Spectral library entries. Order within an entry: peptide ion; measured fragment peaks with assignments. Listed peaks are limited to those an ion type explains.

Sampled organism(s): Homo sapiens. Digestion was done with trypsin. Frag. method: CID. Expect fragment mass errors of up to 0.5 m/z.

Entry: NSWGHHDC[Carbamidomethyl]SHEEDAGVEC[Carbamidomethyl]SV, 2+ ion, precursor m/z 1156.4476
| 721.4 | 38.1 | "y7+"
| 722.5 | 18.0 | "y7+ iso1"
| 834.5 | 25.1 | "b7+"
| 963.3 | 33.0 | "y17++"
| 965.8 | 43.9 | "y9+"
| 966.6 | 48.7 | "a8+"
| 974.7 | 74.7 | "b17++"
| 1056.2 | 35.3 | "y18++"
| 1089.3 | 72.4 | "b19-H2O++"
| 1218.6 | 24.6 | "b10+"
| 1347.7 | 50.8 | "b11+"
| 1460.7 | 19.2 | "y13-H2O+"
| 1476.8 | 26.4 | "b12+"
| 1573.8 | 22.2 | "b13-H2O+"
| 1591.8 | 100.0 | "b13+"
| 1592.8 | 82.0 | "b13+ iso1"
| 1662.9 | 33.1 | "b14+"
| 1730.9 | 22.9 | "y15+"
| 1731.9 | 17.9 | "y15+ iso1"
| 1819.0 | 24.9 | "b16+"
Assignment confidence: 90%